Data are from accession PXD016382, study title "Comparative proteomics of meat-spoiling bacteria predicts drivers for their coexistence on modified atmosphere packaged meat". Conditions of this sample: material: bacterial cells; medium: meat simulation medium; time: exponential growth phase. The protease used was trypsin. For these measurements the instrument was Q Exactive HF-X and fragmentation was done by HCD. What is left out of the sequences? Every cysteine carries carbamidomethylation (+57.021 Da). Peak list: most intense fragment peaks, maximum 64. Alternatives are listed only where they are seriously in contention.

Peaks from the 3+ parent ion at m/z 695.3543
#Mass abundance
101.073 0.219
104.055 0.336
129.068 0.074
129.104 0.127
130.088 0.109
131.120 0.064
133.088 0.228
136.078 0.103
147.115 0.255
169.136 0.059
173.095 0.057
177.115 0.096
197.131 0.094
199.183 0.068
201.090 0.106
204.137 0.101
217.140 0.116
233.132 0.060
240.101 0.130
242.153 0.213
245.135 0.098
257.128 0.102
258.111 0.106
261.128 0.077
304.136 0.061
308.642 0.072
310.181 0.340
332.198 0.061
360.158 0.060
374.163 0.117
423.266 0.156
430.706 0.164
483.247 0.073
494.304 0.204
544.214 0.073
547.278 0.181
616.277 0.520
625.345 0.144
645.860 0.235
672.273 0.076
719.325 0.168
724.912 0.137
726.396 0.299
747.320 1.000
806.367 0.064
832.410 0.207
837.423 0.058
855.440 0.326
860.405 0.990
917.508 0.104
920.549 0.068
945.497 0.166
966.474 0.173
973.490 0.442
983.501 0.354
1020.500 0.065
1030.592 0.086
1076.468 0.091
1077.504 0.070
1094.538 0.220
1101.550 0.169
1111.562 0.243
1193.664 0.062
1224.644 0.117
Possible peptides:
1) DRDTQMLLQQETMALYK 99%
PTMs: none | Share of listed intensity explained: 79% | Bonds covered: 12 of 16 | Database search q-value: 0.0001
Annotation: 101.073 (imm(Q)), 104.055 (imm(M)), 129.104 (y1-H2O), 130.088 (y1-NH3), 136.078 (imm(Y)), 147.115 (y1), 217.140 (internal-ML-CO), 240.101 (internal-QE-H2O), 242.153 (internal-LQ), 245.135 (internal-ML), 257.128 (internal-QQ), 258.111 (internal-QE), 304.136 (internal-TMA), 308.642 (b5++), 310.181 (y2), 374.163 (b6++), 423.266 (y3), 430.706 (b7++), 483.247 (y8-H2O++), 494.304 (y4), 547.278 (y9-H2O++), 616.277 (b5), 625.345 (y5), 719.325 (a6), 726.396 (y6), 747.320 (b6), 832.410 (a7), 837.423 (y7-H2O), 855.440 (y7), 860.405 (b7), 945.497 (a8), 966.474 (y8-NH3), 973.490 (b8), 983.501 (y8), 1094.538 (y9-NH3), 1101.550 (b9), 1111.562 (y9), 1224.644 (y10)